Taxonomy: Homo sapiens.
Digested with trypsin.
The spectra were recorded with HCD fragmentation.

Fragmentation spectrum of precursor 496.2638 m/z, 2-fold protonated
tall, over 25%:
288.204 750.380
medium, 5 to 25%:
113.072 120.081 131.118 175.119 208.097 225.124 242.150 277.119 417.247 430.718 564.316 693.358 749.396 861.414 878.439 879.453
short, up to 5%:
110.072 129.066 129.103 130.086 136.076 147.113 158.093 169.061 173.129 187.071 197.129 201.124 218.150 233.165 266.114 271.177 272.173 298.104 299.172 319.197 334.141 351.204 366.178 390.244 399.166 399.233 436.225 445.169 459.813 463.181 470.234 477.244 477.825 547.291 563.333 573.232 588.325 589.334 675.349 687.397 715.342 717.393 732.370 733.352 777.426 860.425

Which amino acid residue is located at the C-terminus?
Arginine (R)

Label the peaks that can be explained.
F immonium 120.08
y1-17 158.09
GE-18 internal 169.06
y1 175.12
GE internal 187.07
b2-17 225.12
b2 242.15
a3 271.18
EF internal 277.12
y2 288.20
b3 299.17
GEF internal 334.14
y3 417.25
y7-18^2 430.72
GEFQ(deam) internal 463.18
y4-17 547.29
y4 564.32
y5-18 675.35
y5 693.36
y6-18 732.37
y6-17 733.35
y6 750.38
y7-18 860.43
y7-17 861.41
y7 878.44

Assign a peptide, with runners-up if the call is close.
LQGEFQ(deam)LR, probability 99%

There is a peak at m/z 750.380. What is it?
mz=750.380; ion=y6; description=the last 6 residues (GEFQLR), charge 1+

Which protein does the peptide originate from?
Cytoplasmic dynein 1 heavy chain 1 (DYNC1H1, Q14204), residues 3734 to 3741.

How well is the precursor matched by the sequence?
-0.4 ppm, based on a calculated m/z of 496.2640.

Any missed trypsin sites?
Zero missed sites.